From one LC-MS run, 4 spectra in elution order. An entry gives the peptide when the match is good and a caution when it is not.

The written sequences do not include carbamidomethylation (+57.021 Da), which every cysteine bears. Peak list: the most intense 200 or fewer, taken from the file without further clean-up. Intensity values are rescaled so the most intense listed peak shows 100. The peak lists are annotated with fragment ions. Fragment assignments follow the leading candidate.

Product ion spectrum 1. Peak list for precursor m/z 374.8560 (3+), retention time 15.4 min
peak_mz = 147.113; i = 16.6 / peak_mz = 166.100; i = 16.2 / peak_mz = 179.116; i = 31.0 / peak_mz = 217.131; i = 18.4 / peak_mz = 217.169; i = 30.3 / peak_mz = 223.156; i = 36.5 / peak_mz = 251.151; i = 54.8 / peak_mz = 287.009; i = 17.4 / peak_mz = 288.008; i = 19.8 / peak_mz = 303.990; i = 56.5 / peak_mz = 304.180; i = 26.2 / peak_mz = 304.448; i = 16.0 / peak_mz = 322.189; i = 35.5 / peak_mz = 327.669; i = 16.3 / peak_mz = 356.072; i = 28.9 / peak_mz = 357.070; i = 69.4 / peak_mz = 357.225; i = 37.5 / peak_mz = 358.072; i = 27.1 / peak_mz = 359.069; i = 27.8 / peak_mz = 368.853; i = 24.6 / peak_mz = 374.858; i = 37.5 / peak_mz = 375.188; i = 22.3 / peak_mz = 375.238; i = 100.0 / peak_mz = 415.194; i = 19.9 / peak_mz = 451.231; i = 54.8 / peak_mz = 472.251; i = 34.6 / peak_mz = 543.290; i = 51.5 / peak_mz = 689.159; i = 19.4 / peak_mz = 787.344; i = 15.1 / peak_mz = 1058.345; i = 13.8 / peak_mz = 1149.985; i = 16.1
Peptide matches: no confident match
Neutral mass: 1121.546 Da

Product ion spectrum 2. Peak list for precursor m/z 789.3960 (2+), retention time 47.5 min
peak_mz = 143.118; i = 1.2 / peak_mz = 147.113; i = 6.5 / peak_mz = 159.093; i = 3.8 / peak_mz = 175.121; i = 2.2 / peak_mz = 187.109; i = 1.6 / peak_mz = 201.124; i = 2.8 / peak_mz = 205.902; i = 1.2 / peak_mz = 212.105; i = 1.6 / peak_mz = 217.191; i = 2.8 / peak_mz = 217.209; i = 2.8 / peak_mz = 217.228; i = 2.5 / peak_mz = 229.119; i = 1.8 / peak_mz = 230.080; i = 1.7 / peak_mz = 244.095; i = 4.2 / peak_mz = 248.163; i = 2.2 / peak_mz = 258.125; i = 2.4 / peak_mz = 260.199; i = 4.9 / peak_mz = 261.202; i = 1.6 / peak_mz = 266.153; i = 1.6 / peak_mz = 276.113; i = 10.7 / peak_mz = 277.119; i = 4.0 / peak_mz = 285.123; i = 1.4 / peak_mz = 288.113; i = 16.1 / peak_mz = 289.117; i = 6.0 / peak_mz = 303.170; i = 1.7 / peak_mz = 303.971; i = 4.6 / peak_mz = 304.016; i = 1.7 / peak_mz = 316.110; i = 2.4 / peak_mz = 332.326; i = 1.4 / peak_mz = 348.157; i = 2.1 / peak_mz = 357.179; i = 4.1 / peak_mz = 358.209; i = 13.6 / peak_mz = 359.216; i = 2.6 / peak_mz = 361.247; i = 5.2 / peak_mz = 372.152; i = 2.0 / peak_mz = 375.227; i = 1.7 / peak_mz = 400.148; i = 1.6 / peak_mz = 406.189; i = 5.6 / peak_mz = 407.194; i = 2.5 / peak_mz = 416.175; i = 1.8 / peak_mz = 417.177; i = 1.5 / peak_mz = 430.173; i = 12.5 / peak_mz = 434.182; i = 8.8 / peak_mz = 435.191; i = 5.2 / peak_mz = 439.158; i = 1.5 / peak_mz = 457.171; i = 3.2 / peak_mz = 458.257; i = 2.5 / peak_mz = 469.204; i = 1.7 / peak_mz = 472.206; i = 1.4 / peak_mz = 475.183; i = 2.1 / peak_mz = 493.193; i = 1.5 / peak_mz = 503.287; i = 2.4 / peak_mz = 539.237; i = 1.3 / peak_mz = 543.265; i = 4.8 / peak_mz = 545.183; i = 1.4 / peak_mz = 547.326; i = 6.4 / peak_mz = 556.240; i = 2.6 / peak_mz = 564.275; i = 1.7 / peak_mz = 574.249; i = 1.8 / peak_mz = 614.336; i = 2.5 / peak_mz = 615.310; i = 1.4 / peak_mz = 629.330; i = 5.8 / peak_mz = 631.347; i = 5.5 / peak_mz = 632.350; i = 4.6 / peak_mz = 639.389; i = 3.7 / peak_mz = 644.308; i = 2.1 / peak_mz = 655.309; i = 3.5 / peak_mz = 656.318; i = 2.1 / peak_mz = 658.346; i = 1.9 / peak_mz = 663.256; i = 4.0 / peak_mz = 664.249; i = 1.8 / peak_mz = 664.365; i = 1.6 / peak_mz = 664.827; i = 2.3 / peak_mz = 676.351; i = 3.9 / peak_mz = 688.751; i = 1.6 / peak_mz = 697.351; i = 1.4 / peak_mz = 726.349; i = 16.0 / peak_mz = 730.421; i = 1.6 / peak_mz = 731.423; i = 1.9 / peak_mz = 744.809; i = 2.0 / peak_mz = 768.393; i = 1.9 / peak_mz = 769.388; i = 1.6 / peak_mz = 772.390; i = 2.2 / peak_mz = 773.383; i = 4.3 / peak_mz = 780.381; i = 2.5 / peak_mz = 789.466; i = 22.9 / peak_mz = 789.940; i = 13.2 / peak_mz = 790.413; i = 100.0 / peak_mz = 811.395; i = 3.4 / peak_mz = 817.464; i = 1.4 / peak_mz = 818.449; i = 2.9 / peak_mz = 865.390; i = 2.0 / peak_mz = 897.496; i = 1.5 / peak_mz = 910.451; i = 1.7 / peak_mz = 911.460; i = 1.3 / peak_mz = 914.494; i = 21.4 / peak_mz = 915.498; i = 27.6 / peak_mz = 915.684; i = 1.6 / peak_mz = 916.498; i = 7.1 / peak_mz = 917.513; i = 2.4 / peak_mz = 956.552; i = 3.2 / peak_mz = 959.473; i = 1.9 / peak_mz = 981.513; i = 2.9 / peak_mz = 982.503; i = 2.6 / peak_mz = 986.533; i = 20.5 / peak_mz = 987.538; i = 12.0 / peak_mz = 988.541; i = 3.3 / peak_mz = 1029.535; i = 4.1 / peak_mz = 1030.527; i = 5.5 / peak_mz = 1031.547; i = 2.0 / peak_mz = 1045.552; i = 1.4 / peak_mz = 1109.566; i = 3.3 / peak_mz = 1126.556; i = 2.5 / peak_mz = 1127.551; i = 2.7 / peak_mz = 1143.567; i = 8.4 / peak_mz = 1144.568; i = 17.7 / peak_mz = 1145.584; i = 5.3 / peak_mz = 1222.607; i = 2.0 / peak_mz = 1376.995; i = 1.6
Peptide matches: unassigned
Neutral mass: 1576.777 Da

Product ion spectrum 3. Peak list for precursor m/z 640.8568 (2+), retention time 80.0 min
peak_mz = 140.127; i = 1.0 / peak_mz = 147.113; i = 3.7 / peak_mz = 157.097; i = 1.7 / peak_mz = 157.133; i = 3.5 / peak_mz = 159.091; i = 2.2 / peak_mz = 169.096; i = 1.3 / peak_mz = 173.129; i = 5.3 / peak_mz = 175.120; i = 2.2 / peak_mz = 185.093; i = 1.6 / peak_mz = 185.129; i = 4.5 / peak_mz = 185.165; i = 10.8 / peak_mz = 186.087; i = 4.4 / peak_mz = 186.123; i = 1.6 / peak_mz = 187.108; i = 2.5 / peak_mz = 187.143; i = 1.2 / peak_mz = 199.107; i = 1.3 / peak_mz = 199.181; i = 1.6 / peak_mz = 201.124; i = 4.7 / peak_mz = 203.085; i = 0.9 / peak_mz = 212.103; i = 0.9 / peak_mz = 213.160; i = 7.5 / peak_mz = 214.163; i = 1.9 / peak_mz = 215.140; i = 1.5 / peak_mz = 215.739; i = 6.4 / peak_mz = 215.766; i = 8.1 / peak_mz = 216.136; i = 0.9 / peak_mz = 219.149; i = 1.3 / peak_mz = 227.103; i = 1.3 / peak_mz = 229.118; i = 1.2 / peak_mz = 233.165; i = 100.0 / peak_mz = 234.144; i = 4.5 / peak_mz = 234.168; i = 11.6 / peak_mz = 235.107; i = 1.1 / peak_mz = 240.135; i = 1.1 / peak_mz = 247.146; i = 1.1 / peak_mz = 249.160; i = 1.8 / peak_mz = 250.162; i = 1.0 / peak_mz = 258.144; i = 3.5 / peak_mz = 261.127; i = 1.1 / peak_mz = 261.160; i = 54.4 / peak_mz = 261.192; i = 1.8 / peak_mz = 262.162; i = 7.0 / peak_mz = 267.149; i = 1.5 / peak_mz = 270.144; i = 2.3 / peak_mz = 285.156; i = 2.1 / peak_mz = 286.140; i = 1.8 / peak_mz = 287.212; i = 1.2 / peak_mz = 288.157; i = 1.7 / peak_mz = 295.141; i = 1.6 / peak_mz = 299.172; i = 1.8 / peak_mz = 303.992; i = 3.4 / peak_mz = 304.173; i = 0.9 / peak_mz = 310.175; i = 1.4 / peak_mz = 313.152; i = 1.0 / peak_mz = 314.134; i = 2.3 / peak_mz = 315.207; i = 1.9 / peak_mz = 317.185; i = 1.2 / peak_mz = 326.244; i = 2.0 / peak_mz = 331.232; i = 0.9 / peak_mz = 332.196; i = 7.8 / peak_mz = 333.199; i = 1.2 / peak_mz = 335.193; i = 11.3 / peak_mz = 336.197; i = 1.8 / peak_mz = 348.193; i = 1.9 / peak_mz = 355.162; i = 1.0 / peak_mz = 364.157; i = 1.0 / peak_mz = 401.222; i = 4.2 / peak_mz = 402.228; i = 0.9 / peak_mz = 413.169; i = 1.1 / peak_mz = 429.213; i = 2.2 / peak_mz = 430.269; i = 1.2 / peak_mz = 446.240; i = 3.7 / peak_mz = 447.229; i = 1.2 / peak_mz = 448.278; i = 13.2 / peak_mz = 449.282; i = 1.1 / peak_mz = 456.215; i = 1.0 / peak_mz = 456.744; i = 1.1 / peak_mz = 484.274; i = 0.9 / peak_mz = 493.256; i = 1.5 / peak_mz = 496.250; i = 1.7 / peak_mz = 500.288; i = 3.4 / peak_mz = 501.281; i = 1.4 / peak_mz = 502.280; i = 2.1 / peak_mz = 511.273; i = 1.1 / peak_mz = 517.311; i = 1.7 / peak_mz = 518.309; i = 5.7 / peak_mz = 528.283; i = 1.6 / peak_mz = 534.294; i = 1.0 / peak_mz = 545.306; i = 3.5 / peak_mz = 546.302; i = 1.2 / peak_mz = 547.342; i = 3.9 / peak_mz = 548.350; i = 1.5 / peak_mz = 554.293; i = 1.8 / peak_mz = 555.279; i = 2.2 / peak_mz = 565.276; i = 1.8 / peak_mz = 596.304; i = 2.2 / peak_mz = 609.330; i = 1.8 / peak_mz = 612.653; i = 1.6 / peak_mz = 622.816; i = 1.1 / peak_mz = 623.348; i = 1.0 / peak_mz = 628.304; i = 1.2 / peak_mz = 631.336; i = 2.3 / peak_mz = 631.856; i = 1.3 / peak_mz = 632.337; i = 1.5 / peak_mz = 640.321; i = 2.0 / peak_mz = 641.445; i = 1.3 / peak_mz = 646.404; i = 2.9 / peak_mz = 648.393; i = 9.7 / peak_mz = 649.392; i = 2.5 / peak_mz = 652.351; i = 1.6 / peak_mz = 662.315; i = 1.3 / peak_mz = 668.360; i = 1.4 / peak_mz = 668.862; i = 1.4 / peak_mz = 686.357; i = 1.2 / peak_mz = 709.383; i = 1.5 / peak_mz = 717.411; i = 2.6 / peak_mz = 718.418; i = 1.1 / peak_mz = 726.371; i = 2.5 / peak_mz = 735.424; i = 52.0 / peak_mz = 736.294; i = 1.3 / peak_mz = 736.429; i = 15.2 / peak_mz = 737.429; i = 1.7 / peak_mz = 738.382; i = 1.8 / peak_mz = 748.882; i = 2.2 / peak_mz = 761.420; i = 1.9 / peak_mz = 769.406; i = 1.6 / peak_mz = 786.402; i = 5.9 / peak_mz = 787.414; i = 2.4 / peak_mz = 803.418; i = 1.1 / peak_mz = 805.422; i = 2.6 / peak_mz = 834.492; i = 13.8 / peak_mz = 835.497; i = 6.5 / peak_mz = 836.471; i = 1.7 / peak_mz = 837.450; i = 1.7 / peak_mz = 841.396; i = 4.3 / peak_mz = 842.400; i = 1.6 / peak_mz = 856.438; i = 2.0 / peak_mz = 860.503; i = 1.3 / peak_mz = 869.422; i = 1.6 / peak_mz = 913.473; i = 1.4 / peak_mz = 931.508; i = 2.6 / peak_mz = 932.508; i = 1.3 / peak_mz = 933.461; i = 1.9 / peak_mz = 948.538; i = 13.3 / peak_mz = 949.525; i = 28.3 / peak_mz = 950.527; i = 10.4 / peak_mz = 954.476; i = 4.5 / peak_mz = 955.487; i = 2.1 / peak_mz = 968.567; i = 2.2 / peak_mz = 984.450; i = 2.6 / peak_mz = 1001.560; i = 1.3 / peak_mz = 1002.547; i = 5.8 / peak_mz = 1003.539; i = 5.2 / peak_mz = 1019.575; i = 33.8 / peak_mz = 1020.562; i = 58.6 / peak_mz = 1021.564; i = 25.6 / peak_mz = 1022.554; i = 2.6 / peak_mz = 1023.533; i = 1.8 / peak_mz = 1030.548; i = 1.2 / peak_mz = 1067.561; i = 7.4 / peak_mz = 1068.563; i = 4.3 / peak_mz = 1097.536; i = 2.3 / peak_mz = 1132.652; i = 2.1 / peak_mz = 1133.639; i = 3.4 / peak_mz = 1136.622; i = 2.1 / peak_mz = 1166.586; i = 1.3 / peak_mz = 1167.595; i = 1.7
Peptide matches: no confident match
Neutral mass: 1279.699 Da
Part of the spectrum fits: FLANVSTVLTSK (2+), giving 147.113: y1; 234.144: y2; 261.160: b2; 332.196: b3; 335.193: y3; 446.240: b4; 448.278: y4; 545.306: b5; 547.342: y5; 632.337: b6; 648.393: y6; 735.424: y7; 834.492: y8; 948.538: y9; 1019.575: y10; 1132.652: y11

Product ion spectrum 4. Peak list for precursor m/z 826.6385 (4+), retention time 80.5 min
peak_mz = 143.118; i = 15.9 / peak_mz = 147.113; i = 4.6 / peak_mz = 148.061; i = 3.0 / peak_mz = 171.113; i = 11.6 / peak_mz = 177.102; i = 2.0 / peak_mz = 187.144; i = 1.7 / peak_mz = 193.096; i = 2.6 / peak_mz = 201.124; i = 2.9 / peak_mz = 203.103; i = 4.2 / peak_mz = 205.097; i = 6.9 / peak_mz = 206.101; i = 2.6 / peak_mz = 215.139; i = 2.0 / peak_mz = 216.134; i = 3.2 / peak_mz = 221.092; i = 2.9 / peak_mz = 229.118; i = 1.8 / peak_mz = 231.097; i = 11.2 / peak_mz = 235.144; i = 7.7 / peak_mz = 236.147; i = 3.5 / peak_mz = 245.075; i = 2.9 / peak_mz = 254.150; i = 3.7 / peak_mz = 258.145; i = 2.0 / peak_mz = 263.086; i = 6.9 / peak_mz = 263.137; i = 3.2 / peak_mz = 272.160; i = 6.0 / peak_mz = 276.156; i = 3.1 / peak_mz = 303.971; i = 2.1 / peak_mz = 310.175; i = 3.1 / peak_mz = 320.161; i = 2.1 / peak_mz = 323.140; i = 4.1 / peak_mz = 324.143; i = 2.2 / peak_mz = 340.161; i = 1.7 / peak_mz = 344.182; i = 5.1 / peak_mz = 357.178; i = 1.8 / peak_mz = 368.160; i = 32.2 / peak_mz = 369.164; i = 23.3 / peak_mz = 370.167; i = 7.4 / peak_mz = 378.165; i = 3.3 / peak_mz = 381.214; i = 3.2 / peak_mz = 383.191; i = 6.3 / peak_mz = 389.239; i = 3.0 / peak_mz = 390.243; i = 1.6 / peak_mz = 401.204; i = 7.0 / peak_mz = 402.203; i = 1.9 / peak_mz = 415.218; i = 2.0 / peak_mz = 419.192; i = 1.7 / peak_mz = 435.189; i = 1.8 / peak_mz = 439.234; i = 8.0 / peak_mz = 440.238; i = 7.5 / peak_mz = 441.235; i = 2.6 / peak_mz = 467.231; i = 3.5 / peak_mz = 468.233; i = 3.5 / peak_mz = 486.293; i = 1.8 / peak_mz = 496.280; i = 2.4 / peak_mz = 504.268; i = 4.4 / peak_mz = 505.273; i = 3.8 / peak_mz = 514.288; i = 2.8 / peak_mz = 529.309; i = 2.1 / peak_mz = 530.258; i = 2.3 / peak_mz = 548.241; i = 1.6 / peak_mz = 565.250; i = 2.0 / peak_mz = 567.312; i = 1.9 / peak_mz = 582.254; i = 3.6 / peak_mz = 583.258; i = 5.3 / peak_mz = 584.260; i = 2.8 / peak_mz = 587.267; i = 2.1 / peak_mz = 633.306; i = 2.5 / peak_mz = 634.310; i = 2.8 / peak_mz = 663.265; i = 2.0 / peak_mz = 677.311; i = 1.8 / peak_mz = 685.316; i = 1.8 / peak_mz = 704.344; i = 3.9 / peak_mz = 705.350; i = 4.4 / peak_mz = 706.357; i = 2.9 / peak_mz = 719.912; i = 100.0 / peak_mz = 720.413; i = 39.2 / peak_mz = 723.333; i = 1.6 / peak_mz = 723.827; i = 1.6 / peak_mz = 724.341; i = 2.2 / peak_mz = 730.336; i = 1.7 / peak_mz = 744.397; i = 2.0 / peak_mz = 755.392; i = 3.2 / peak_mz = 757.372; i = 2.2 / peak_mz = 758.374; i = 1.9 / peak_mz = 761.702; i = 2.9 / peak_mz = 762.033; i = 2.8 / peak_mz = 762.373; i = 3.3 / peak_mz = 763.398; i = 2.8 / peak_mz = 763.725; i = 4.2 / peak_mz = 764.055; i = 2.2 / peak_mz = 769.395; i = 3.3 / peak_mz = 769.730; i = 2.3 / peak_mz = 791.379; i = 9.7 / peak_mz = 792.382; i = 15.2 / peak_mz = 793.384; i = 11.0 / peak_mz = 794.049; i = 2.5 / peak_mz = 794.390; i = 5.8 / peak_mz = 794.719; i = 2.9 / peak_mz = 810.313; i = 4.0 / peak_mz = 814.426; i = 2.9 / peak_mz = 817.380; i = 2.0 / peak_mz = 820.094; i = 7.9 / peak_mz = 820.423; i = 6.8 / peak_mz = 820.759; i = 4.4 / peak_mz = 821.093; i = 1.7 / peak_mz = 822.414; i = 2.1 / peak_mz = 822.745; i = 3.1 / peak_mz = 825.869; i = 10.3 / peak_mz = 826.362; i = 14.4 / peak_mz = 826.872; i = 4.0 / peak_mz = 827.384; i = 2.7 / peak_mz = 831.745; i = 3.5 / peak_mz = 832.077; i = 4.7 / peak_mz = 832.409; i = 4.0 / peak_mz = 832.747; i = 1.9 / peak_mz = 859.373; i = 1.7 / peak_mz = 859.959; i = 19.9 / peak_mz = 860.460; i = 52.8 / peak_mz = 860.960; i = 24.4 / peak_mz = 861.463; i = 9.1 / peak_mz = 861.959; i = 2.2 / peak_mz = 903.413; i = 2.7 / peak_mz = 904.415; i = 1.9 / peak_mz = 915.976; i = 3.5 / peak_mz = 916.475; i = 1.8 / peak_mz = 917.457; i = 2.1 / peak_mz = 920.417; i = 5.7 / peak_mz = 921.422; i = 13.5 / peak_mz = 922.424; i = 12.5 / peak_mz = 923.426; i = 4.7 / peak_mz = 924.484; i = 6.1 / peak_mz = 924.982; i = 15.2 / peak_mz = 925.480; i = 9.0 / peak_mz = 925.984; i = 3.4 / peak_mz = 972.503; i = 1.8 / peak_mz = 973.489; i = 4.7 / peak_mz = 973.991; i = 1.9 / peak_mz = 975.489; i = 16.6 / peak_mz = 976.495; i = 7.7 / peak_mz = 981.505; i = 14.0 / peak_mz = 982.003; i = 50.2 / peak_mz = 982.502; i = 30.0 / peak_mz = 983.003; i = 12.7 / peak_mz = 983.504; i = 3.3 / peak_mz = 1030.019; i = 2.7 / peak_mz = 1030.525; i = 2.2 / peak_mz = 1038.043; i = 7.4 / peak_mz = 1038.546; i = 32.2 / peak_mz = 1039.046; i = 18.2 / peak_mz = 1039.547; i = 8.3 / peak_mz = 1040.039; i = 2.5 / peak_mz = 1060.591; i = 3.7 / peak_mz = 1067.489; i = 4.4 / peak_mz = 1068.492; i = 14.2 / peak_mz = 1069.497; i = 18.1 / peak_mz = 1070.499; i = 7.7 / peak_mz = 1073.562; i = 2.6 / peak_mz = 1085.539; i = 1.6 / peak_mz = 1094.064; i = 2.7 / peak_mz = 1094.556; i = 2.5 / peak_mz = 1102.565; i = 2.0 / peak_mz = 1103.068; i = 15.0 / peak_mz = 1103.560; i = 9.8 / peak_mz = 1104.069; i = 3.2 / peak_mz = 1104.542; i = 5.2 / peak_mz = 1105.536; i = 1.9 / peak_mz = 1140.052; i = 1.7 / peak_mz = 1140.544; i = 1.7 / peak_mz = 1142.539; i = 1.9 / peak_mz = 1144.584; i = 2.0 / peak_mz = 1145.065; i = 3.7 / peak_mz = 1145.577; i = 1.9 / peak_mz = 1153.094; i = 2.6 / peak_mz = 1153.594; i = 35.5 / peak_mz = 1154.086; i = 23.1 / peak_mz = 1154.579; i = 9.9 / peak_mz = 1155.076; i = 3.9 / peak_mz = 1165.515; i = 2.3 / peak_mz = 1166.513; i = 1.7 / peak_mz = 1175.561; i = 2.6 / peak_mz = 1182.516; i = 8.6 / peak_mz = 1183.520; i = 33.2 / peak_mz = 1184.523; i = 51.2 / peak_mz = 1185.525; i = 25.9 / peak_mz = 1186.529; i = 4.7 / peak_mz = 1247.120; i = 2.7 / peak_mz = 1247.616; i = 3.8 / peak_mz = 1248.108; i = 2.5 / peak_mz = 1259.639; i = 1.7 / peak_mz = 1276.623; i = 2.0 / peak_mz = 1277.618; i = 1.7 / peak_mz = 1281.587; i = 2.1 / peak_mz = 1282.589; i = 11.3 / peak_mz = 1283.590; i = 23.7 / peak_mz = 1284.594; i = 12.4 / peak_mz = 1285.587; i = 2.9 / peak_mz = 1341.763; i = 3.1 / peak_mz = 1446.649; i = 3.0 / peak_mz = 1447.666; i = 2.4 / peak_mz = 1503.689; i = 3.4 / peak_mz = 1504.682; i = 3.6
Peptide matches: unidentified
Neutral mass: 3302.525 Da

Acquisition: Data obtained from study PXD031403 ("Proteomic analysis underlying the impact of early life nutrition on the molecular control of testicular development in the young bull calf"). The biological material was derived from Bos taurus. The digest was prepared with trypsin. Spectra were recorded on Q Exactive using HCD fragmentation.